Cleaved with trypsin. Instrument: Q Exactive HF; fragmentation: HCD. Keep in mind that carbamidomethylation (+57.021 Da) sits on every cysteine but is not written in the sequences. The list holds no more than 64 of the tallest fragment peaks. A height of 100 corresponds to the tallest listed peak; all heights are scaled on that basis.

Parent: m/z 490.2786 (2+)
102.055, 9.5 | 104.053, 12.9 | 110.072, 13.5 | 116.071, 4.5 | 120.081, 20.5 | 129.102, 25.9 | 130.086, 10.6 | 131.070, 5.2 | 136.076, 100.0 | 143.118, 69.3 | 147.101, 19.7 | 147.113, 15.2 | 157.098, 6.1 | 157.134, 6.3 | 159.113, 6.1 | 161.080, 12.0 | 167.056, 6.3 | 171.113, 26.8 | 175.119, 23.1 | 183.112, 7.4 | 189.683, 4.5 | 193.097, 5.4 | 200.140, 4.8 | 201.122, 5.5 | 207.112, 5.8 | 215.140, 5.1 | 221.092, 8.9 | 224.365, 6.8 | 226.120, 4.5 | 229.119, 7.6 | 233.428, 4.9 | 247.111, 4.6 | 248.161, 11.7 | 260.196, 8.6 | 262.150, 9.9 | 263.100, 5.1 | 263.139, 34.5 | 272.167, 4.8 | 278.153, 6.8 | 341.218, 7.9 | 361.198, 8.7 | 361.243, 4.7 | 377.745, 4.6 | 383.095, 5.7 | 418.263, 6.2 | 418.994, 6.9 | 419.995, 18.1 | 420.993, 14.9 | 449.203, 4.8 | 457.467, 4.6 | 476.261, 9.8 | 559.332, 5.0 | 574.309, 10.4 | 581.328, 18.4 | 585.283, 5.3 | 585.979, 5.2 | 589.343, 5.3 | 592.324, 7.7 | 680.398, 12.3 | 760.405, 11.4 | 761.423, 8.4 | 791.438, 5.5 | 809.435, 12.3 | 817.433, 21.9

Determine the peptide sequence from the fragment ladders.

Precursor neutral mass is 978.543 Da (m/z 490.2786, charge state 2+).

y series, read from the C-terminus, beginning at water plus a proton (19.018):
y1 147.113: +128.095 = K
y2 248.161: +101.048 = T
y3 361.243: +113.082 = L/I
y4 418.263: +57.020 = G
y5 581.328: +163.065 = Y
y6 680.398: +99.070 = V
y7 809.435: +129.037 = E
MH+ minus the last y ion: 170.11 = a gap, perhaps A + V, or G + L/I

What the steps support is (170.11 Da)EVYGLTK; they leave the rest open. L is written for L/I.

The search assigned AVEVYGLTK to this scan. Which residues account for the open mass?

Gap 170.11 -> AV (170.106)
The whole peptide comes to 978.539 Da, against 978.543 measured.

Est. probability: 0.99
Interpreted peaks:
136.08  imm Y
143.12  a2+
171.11  b2+
129.10  y1-H2O+
581.33  y5+
147.11  y1+
680.40  y6+
809.44  y7+
248.16  y2+
130.09  y1-NH3+
102.06  imm E
418.26  y4+
201.12  y4-NH3++
791.44  y7-H2O+
449.20  internal-EVYG
361.24  y3+